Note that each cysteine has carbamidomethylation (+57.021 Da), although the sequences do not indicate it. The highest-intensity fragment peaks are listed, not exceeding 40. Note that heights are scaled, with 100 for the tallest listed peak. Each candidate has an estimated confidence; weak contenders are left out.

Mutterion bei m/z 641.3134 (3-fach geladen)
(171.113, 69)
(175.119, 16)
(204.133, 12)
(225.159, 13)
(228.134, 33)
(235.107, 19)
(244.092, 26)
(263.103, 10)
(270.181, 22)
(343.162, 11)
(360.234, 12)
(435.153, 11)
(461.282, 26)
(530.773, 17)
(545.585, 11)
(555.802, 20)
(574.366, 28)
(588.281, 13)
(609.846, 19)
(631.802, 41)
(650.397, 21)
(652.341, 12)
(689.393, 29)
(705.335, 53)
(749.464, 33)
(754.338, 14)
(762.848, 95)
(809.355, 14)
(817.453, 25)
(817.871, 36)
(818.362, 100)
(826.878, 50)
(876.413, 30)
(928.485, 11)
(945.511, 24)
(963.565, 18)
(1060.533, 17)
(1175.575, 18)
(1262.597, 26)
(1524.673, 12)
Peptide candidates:
  GLVQDFSDDQQDITRGK (prob. 0.99)
Calculated mass: 1920.9177 Da; Explained intensity: 80%; Bond coverage: 14 of 16; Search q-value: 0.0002; Observed mass: 1920.918 Da; Residues the ladder does not order: G1-L2, G16-K17
Marked peaks:
  171.113 b2
  204.133 y2
  228.134 VQ internal
  235.107 FS internal
  244.092 QD internal
  263.103 DF internal
  270.181 b3
  343.162 VQD internal
  360.234 y3
  461.282 y4
  530.773 y9++
  574.366 y5
  588.281 y10++
  631.802 y11++
  689.393 y6
  705.335 y12++
  754.338 y13-NH3++
  762.848 y13++
  817.453 y7
  817.871 y14-H2O++
  818.362 y14-NH3++
  826.878 y14++
  876.413 y15++
  928.485 y8-NH3
  945.511 y8
  1060.533 y9
  1262.597 y11

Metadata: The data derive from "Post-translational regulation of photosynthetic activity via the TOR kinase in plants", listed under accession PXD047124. Source organism: Nicotiana benthamiana. Protease for the digest: trypsin. MS2 spectra: HCD, acquired on Q Exactive.